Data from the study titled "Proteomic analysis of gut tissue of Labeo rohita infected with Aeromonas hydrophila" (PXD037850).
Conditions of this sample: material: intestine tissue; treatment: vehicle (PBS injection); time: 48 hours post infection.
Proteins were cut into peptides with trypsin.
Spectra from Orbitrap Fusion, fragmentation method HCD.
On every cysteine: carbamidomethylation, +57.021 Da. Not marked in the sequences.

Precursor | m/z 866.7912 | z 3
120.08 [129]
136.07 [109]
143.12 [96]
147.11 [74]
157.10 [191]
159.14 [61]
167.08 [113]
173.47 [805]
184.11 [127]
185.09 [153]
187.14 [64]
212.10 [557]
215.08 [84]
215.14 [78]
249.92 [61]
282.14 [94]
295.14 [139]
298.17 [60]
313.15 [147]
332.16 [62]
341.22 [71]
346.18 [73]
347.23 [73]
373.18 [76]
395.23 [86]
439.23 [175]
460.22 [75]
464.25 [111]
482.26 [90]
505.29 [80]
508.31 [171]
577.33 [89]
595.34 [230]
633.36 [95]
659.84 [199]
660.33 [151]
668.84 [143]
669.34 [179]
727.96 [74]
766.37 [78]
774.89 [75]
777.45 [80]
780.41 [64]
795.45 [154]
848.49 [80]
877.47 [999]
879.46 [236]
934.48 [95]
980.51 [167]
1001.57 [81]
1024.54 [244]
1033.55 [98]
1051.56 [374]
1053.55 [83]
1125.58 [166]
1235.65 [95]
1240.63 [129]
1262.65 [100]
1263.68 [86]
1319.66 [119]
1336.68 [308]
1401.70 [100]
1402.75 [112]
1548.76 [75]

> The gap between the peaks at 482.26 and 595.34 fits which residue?
Peak-to-peak difference 113.08; matches leucine or isoleucine (L/I), residue mass 113.08.

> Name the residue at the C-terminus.
Lysine, i.e. K.

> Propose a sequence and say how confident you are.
{"SPPSLISLAGGAPNPNTFPFQSASIK": 0.99}

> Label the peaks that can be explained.
120.08 is imm(F), 147.11 is y1, 157.10 is a2, 167.08 is b2-H2O, 184.11 is internal PN-CO, 185.09 is b2, 212.10 is internal PN, 282.14 is b3, 295.14 is internal PNT-H2O, 298.17 is internal PSL, 313.15 is internal PNT, 347.23 is y3, 373.18 is internal PFQ, 439.23 is y8²⁺, 460.22 is internal PNTF, 464.25 is b5-H2O, 482.26 is b5, 505.29 is y5, 508.31 is internal PPSLI, 577.33 is b6-H2O, 595.34 is b6, 633.36 is y6, 659.84 is y12-H2O²⁺, 660.33 is y12-NH3²⁺, 668.84 is y12²⁺, 669.34 is y12²⁺ isotope, 777.45 is b8-H2O, 780.41 is y7, 795.45 is b8, 848.49 is b9-H2O, 877.47 is y8, 1024.54 is y9, 1033.55 is b12-H2O, 1051.56 is b12, 1125.58 is y10, 1262.65 is b14, 1319.66 is y12-NH3, 1336.68 is y12

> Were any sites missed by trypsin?
Count: 0.

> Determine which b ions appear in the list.
b2, b3, b5, b6, b8, b12 and b14.